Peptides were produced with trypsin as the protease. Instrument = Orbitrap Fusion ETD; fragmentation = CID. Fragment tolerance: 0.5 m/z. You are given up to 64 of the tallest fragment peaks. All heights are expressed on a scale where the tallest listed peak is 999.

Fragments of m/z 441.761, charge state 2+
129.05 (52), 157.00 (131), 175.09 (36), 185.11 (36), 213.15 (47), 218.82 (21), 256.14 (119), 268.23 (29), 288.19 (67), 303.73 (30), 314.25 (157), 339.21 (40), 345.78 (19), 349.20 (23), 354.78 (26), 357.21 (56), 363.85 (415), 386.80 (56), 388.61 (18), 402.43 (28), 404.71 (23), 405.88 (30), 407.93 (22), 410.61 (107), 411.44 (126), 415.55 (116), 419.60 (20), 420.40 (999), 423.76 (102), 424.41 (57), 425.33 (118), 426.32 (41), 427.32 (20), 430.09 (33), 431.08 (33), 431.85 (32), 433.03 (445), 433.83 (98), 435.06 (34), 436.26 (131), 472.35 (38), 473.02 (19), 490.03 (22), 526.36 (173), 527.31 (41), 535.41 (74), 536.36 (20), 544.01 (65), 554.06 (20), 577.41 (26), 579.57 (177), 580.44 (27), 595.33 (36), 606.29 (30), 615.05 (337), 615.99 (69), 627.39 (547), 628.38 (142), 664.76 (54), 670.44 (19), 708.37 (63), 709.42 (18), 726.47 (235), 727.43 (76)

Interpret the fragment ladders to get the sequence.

The precursor's neutral mass is 881.507 Da, given m/z 441.761 and charge 2+.

The y series is read from the C-terminus and starts from water plus a proton (19.018):
y1 175.09: +156.07 = R
y2 288.19: +113.10 = L/I
y3 425.33: +137.14 = H
y4 526.36: +101.03 = T
y5 627.39: +101.03 = T
y6 726.47: +99.08 = V
Subtracting the last y ion from MH+: 156.04 = a gap that could be R, or G + V

b ions read from the N-terminal end; the starting point is a proton (1.007):
b? 157.00: +155.99 = a gap that could be R, or G + V
b? 256.14: +99.14 = V
b? 357.21: +101.07 = T
b? 595.33: +238.12 = a gap that could be H + T
Taking water and the last b ion from MH+ leaves 269.17 = a gap that could be L/I + R

Combined: [gap 155.99]VTTHLR. These steps give only the mass of each gap. Leu and Ile weigh the same, so both are written L.

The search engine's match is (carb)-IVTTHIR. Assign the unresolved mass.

Gap 155.99 -> (carb)-I (156.090)
Calculated mass 881.508 Da; observed 881.507 Da.

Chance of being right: 0.85
Interpreted peaks: a1+ (129.05), b1+ (157.00), y1+ (175.09), b2+ (256.14), y2+ (288.19), y5++ (314.25), b3-H2O+ (339.21), b3+ (357.21), y6++ (363.85), y3+ (425.33), y3+ iso1 (426.32), precursor-H2O++ (433.03), y4+ (526.36), y4+ iso1 (527.31), b5-H2O+ (577.41), b5+ (595.33), y5+ (627.39), y5+ iso1 (628.38), y6+ (726.47), y6+ iso1 (727.43)